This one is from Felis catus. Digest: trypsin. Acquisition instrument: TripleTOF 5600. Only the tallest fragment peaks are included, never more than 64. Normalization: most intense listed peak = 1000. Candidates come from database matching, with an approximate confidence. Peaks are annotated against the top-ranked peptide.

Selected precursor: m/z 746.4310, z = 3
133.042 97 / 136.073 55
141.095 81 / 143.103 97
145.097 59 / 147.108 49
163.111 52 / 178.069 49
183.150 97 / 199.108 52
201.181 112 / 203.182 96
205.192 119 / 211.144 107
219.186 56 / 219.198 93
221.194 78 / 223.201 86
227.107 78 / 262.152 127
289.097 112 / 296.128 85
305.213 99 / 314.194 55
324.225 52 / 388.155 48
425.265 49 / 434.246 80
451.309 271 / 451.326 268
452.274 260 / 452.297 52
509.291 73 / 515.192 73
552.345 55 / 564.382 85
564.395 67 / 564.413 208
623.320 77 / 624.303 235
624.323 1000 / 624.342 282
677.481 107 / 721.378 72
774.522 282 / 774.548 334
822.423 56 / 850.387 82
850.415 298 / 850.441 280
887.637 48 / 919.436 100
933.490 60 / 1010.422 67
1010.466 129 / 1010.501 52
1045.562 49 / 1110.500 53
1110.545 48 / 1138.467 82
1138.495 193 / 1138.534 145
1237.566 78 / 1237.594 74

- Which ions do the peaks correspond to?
  133.042: C(cam) immonium | 305.213: intact tag | 324.225: ILP internal | 451.326: y1 | 452.274: b1 | 509.291: b2 | 515.192: PEC[Carbamidomethyl]Q internal | 564.395: y2 | 624.323: b3 | 677.481: y3 | 721.378: b4 | 774.548: y4 | 822.423: a5 | 850.415: b5 | 887.637: y5 | 1010.466: b6 | 1138.495: b7 | 1237.594: b8

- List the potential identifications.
  [iTRAQ8plex]-FGDPEC[Carbamidomethyl]QVILPLLK[iTRAQ8plex] - 99%

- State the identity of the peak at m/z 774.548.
  m/z 774.548 = y4; the last 4 residues (PLLK), charge 1+.

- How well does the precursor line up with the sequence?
  With a calculated m/z of 746.4323, the error comes to -1.7 ppm.